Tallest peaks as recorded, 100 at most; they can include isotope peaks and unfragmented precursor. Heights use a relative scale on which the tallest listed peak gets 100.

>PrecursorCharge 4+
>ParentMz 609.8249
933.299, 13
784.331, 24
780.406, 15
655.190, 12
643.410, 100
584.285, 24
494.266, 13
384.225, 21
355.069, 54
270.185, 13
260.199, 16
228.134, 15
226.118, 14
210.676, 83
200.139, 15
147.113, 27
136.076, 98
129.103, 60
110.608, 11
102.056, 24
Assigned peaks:
y6: 643.410
imm(Y): 136.076
y1-H2O: 129.103
y1: 147.113
imm(E): 102.056
b4: 584.285
GVIN internal: 384.225
y2: 260.199
NI-CO internal: 200.139
b6: 780.406
NI internal: 228.134
Plausible peptides:
1) YTRYPVEEGDKDNIIGVINIK: 0.90
Elemental formula: C109H174N28O35
Matched intensity: 64%
Cleavages seen: 5 of 20
Protein: UPF0053 protein YhdP (yhdP, O07585)
Protein positions: 247-267
Observed mass: 2435.270 Da

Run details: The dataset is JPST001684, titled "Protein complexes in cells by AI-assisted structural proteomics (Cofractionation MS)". Sample species: Bacillus subtilis subsp. subtilis str. 168. Peptides were produced with trypsin as the protease. Mass spectrometer used: Q Exactive.